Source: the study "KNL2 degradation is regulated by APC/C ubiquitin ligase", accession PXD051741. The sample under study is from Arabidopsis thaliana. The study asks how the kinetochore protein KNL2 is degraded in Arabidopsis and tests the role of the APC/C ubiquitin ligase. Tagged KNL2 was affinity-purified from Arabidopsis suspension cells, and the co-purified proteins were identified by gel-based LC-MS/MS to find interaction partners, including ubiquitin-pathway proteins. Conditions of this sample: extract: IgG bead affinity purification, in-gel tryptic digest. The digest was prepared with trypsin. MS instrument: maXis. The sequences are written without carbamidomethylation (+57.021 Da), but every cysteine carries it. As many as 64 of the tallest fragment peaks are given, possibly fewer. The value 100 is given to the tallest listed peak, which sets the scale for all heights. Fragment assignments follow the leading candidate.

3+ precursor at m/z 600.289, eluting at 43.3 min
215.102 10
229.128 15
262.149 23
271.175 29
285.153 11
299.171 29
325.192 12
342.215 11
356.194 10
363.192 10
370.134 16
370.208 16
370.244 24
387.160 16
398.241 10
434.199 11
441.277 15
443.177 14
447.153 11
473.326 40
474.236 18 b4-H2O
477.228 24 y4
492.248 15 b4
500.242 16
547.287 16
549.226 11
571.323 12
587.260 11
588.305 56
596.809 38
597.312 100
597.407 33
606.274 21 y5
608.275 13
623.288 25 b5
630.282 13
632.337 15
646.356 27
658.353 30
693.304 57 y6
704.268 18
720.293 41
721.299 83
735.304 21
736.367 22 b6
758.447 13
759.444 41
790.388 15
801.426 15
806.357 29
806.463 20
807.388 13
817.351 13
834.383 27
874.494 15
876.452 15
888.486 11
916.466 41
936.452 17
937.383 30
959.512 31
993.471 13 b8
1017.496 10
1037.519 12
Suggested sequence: KTFDMIQEISESENK
Posterior probability: 90%
Other contenders: -
Modified residues: none
Explained intensity: 13%
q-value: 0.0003
Measured neutral mass: 1797.845 Da